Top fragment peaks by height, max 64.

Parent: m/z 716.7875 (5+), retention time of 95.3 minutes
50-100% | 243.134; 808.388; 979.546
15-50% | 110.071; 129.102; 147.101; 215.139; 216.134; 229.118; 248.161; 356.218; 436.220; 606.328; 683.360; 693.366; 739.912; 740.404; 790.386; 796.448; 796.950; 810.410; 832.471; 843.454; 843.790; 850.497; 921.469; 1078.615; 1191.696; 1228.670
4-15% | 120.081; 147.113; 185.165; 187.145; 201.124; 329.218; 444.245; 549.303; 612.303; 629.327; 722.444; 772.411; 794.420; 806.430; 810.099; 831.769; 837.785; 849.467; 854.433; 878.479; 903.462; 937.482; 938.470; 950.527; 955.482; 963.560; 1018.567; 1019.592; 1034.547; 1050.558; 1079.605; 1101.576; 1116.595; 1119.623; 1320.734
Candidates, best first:
  SKLDGQPELFIHIIPDKANNTLTIIDSGIGMTK (secure)
Mods: none; Molecular formula: C159H263N41O50S; Precursor error: -0.2 ppm; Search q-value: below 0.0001; Neutral mass: 3578.901 Da; Order not shown by the fragments: S1-K2, G5-Q6, P7-I11, P15-T23, G30-M31
Peak identities: y1 147.11, y2 248.16, y4 436.22, y5 549.30, y6 606.33, y7 693.37, y8 808.39, y9 921.47, y10 1034.55, b2 216.13, b3 329.22, b4 444.25, b6 629.33, b11 1228.67, b12²⁺ 683.36, b13²⁺ 739.91, b14²⁺ 796.45, b23³⁺ 849.47, y1-H2O 129.10, y8-H2O 790.39, y9-H2O 903.46, y18-H2O²⁺ 937.48, b6-NH3 612.30, b19-NH3²⁺ 1050.56, int TL-CO 187.15, int LD-CO 201.12, int TL 215.14, int LD 229.12, imm H 110.07, imm F 120.08, b14²⁺ iso1 796.95
Probable second peptide in the scan: IELVEQLTFLTK (2+, m/z 717.42): b2 243.13, b3 356.22, y6 722.44, y8 979.55, y9 1078.62, y10 1191.70, y11 1320.73

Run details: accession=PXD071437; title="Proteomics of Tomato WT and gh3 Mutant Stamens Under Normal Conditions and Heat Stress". Derived from Solanum lycopersicum. The sample: strain: Micro-Tom; material: stamens from 10 mm floral buds. Enzymatic digestion was performed using trypsin. What were the spectra measured on? Q Exactive.